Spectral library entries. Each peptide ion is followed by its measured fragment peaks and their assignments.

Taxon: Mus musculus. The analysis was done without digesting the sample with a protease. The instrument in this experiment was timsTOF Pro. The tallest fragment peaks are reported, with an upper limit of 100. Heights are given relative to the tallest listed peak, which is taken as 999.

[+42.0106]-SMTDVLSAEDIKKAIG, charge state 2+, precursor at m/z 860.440
344.12 37 b3-H2O
348.11 32
362.14 20 b3
389.19 15
403.13 31
441.16 25
441.32 37
459.15 134 b4-H2O
477.16 215 b4
482.26 17
516.29 101 y10(2+)
530.24 17
549.24 27
556.34 18
572.83 28 y11(2+)
576.22 219 b5
614.28 23
622.39 18
629.43 23 y6
631.27 24
652.80 15
669.41 20
680.35 29
685.38 48
689.31 103 b6
713.38 14
724.40 29
736.38 26
744.46 25 y7
756.43 26
759.36 30
766.38 84 b14(2+)
772.41 33
790.45 30
798.47 27
807.46 15
813.91 18
817.91 18
820.43 14
843.45 52
858.66 20
858.76 19
869.46 56
871.52 25
873.50 42 y8
879.76 18
879.94 33
885.51 25
917.43 18
925.89 17
935.70 15
941.92 23
944.53 94 y9
956.53 133
976.49 47
984.18 20
985.00 19
991.48 23
1000.78 18
1017.06 31
1023.53 26
1031.56 146 y10
1041.35 19
1058.44 21
1059.08 20
1068.57 15
1069.58 40
1093.19 16
1093.53 15
1100.97 15
1110.48 15
1125.57 24
1134.67 17
1138.87 15
1144.66 109 y11
1148.63 19
1158.54 16
1168.25 15
1195.57 16
1205.07 20
1227.72 16
1243.70 34
1284.97 28
1292.14 19
1358.73 34
1376.09 14
1459.73 73
1514.68 80
1534.78 32
1616.86 61
1644.83 76 b15
1701.86 51
1719.87 999 prec
1875.10 33
1875.77 58
2145.48 41
2336.86 28
2465.28 42
2540.14 24
2593.22 17
Confidence in the match: firm, 99%

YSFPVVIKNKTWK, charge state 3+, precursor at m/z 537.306
111.40 24
153.78 26
217.13 19
270.16 17
275.20 16
283.14 19
296.19 72 int. PVV
312.33 24
344.20 55 int. FPV
350.47 19
371.24 17
381.28 20
392.22 31
399.58 24
404.92 24 y10(3+)
405.24 42
413.89 17
434.20 53
443.26 29
450.74 26
473.23 27
479.80 18
481.90 19
483.27 33
499.06 23
503.45 31
512.29 32
529.35 22
531.63 33 prec-NH3(3+)
539.81 22
556.37 39
558.34 50 y9(2+)
558.85 77
572.33 26
589.81 19
597.86 21
598.36 51 y10-NH3(2+)
606.88 250 y10(2+)
607.29 52
618.31 21
619.31 30
625.30 26
628.88 24
629.72 24
658.35 52 y5-H2O
666.37 28
676.37 140 y5
680.91 72
684.43 28
693.91 24
724.92 66
746.93 21
748.36 19
749.22 19
750.46 26
769.45 18
783.51 24
788.47 25
792.75 22
800.98 21
804.47 210 y6
806.55 27
839.93 23
844.54 18
870.53 42
880.53 33
886.54 21
888.53 30
889.30 19
899.49 41
909.57 20
917.55 232 y7
918.54 76
948.47 19
949.56 21
994.61 18
999.61 22
1016.63 380 y8
1052.57 16
1066.63 69
1084.64 22
1097.67 65 y9-H2O
1115.55 19
1115.69 120 y9
1117.71 57
1122.64 24
1210.67 68
1213.74 999
1219.65 30
1223.67 26
1308.71 71
1325.63 64
1343.79 91
1359.81 538 y11
1369.79 47
1446.84 679 y12
1475.41 55
1594.89 46
1601.77 24
1611.94 146
Confidence in the match: firm, 99%

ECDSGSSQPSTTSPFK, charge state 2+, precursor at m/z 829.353
197.50 35
255.98 33
294.18 38 y2
330.05 91
342.20 35
391.23 57 y3
441.69 32
449.15 33
456.12 69
466.16 48
474.14 82
478.26 105 y4
526.13 32
543.12 31
544.04 37
557.67 32
561.16 53 b6-H2O
575.82 33
579.17 38 b6
580.04 42
596.93 45
600.24 51
602.19 58
605.16 40
613.31 34
630.18 102
632.17 36
641.33 35
647.21 38
648.22 82
659.14 41
665.21 77
672.39 33
679.84 33
680.30 65
696.19 54
713.33 37 y14(2+)
731.61 35
749.54 58
754.22 36
755.44 33
758.23 78
766.65 38
767.39 78 y7
776.25 68 b8-H2O
777.19 64
790.21 51
794.26 91 b8
803.46 52
806.23 49
820.42 93
823.99 63
831.60 224
831.85 302
832.24 212
849.50 57
864.27 88
864.44 999 y8
865.22 51
872.69 48
883.52 42
894.96 31
899.56 56
907.44 37
909.31 45
909.50 39
918.11 192
920.45 73
933.23 32
939.09 75
942.22 31
944.48 36
945.47 36
951.71 39
953.04 31
959.93 44
961.78 44
962.51 50
969.10 38
987.16 34
992.34 32
992.51 100 y9
995.14 36
1031.26 51
1052.08 43
1079.53 177 y10
1105.88 34
1130.61 49
1138.94 34
1166.55 82 y11
1172.56 34
1191.07 31
1199.86 32
1223.56 74 y12
1310.62 59 y13
1331.38 58
1347.67 86
1350.63 64
1479.44 39
1655.80 479
Confidence in the match: firm, 99%

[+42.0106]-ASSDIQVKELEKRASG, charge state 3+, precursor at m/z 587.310
108.95 12
228.13 10 int. QV
272.02 15
298.13 13
357.19 16
380.71 30 y7(2+)
384.54 12
385.13 21 b4-H2O
390.20 38 y4
397.22 10
406.21 10
436.26 11
443.21 12
470.23 16
475.57 10
495.22 21
498.21 36 b5-H2O
499.28 11
500.99 17
518.30 107 y5
520.62 63
520.95 29
531.25 21
535.92 17
539.20 12
544.29 22
554.29 23
582.65 21
601.96 15
607.37 13
618.33 12
647.34 59 y6
663.75 13
668.36 26
673.87 15
678.83 12
680.65 21
685.85 16 b12(2+)
737.40 18
748.67 13
760.42 74 y7
762.82 15
780.92 49
781.22 16
806.42 26
815.37 30
815.93 23
825.94 24
828.94 10
841.47 19
857.93 12
889.47 89 y8
911.94 12
977.42 10
987.50 14
1000.50 11 b9
1017.27 10
1017.56 257 y9
1029.97 13
1056.44 12
1095.58 11 b10-H2O
1116.63 204 y10
1226.65 204 y11-H2O
1227.57 33
1244.69 201 y11
1254.68 25
1340.76 50 y12-NH3
1357.84 211
1401.79 19
1472.80 301 y13
1484.80 50
1488.81 42
1541.81 80 y14-H2O
1559.82 298 y14
1563.84 29
1646.31 26
1646.85 999 y15
1648.86 76
1717.90 71
1741.91 250
1760.91 84
1761.92 109
Confidence in the match: firm, 99%